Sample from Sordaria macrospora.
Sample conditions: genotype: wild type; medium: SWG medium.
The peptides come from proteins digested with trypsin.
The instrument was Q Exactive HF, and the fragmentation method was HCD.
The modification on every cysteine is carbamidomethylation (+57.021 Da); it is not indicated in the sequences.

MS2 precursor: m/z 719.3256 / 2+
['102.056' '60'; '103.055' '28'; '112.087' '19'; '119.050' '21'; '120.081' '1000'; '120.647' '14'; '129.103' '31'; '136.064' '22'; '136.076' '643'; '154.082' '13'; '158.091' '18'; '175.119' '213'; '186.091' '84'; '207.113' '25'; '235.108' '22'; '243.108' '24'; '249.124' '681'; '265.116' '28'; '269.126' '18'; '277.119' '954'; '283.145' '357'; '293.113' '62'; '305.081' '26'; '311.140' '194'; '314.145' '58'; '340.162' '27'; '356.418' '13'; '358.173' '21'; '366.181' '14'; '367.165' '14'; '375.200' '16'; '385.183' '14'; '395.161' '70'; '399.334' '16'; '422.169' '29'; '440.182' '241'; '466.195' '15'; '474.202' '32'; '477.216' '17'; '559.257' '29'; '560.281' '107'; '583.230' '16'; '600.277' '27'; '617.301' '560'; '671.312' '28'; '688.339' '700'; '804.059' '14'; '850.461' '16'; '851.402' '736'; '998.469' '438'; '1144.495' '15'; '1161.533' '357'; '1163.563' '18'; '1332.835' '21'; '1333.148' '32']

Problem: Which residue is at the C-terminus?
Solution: R, arginine.

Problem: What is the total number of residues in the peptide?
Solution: 12 amino acid residues.

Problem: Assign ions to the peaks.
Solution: 120.081 is imm(F), 277.119 is b2, 851.402 is y8, 688.339 is y7, 249.124 is a2, 136.076 is imm(Y), 617.301 is y6, 998.469 is y9, 1161.533 is y10, 283.145 is int. YF-CO, 440.182 is b3, 175.119 is y1, 311.140 is int. YF, 560.281 is y5, 293.113 is int. EY, 102.056 is imm(E), 314.145 is int. AGGQ, 474.202 is int. YFY, 422.169 is b3-H2O, 265.116 is int. EY-CO, 671.312 is y7-NH3, 600.277 is y6-NH3, 207.113 is int. YA-CO, 243.108 is int. GGQ, 235.108 is int. YA, 358.173 is y3-NH3, 112.087 is imm(R-NH3), 158.091 is y1-NH3, 375.200 is y3

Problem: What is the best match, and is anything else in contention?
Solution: FEYFYAGGQAER, 99%

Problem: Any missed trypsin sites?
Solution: No, none.